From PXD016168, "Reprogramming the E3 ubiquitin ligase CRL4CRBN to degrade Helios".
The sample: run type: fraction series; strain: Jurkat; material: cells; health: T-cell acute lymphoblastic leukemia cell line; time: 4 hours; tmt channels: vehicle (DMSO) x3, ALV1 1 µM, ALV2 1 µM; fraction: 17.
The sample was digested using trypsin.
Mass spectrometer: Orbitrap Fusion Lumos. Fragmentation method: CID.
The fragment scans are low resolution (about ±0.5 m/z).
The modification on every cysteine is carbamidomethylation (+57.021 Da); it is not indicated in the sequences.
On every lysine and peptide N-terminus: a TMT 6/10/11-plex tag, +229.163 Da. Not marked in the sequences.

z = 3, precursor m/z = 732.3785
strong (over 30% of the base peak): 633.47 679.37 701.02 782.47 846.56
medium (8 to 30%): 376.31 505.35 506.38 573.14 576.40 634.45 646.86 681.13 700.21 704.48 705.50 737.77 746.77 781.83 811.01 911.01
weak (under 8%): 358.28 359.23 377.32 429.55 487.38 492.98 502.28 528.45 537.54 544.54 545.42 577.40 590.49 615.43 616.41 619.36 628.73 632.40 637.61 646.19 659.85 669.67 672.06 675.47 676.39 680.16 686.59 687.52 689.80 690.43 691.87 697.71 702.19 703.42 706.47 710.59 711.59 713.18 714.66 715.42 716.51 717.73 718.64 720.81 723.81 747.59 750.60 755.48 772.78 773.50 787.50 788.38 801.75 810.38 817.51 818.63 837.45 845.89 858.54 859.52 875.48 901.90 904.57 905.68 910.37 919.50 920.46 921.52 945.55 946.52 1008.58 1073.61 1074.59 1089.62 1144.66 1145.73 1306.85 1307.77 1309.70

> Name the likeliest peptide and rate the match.
1. QPM[Oxidation]NAASGAAM[Oxidation]SLAGAEK | near certain, 99%

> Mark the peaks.
y1 376.31
y1 iso1 377.32
y2 505.35
y2 iso1 506.38
b10^2+ 573.14
y3 576.40
y3 iso1 577.40
y4-H2O 615.43
y4-NH3 616.41
y4 633.47
y4 iso1 634.45
b12-H2O^2+ 681.13
y5 704.48
b4 716.51
b13^2+ 746.77
b14^2+ 781.83
b5 787.50
b6 858.54
y7 904.57
y7 iso1 905.68
b7 945.55
b9 1073.61
b10 1144.66
b10 iso1 1145.73

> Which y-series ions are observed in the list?
y1, y2, y3, y4, y5 and y7.

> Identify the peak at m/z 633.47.
The signal at m/z 633.47 is annotated y4: the last 4 residues (GAEK), charge 1+.